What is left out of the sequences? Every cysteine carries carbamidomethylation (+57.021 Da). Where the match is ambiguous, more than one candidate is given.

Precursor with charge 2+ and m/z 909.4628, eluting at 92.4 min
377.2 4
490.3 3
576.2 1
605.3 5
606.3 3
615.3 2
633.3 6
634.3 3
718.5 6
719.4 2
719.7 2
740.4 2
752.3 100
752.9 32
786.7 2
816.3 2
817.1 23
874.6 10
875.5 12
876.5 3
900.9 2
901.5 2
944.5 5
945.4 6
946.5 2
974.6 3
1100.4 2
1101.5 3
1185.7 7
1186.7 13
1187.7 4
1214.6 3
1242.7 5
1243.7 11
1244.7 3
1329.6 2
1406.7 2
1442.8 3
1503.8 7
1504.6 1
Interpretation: SVEPYGPDVGVIDITTR
Posterior probability: 99%
Competing matches: -
Elemental formula: C80H128N20O28; Calculated mass: 1816.9207 Da; Precursor error: -5.3 ppm; Backbone bonds with an ion: 7 of 16; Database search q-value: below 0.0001; Protein's organism: Prymnesium parvum
Fragment annotation:
377.2 4 y3
490.3 3 y4
576.2 1 n/a
605.3 5 n/a
606.3 3 n/a
615.3 2 b6-H2O
633.3 6 b6
634.3 3 b6 iso1
718.5 6 y6
719.4 2 y6 iso1
719.7 2 n/a
740.4 2 n/a
752.3 100 y14^2+
752.9 32 n/a
786.7 2 n/a
816.3 2 n/a
817.1 23 n/a
874.6 10 y8
875.5 12 n/a
876.5 3 n/a
900.9 2 n/a
901.5 2 n/a
944.5 5 b9
945.4 6 n/a
946.5 2 n/a
974.6 3 n/a
1100.4 2 n/a
1101.5 3 n/a
1185.7 7 n/a
1186.7 13 n/a
1187.7 4 n/a
1214.6 3 n/a
1242.7 5 y12
1243.7 11 n/a
1244.7 3 n/a
1329.6 2 n/a
1406.7 2 n/a
1442.8 3 n/a
1503.8 7 n/a
1504.6 1 n/a

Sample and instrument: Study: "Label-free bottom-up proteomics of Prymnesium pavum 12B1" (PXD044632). This one is from Prymnesium parvum. The enzyme used for digestion was trypsin. Spectra from Orbitrap Fusion, fragmentation method CID. The fragment scans are low resolution (about ±0.5 m/z).